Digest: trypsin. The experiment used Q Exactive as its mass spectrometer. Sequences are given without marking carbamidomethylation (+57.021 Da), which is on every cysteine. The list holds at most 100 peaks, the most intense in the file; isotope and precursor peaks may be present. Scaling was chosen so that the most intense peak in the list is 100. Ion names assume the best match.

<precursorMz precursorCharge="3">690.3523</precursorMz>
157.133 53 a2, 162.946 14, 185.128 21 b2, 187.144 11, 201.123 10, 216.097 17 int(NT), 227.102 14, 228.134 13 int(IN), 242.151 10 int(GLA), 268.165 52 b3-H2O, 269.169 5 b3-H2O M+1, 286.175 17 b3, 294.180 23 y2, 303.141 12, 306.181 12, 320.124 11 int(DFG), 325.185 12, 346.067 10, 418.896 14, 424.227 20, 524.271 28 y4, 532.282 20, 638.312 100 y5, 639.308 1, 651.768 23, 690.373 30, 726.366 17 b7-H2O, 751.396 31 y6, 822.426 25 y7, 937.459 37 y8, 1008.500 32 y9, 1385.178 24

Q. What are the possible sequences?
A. LATETLDFGLADAINTEFK - 0.99

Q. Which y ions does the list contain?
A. y2, y4, y5, y6, y7, y8 and y9.

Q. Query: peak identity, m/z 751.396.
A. Peak at m/z 751.396, assigned y6: the last 6 residues (INTEFK), charge 1+.

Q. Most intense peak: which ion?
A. m/z 638.312, ion y5, the last 5 residues (NTEFK), charge 1+.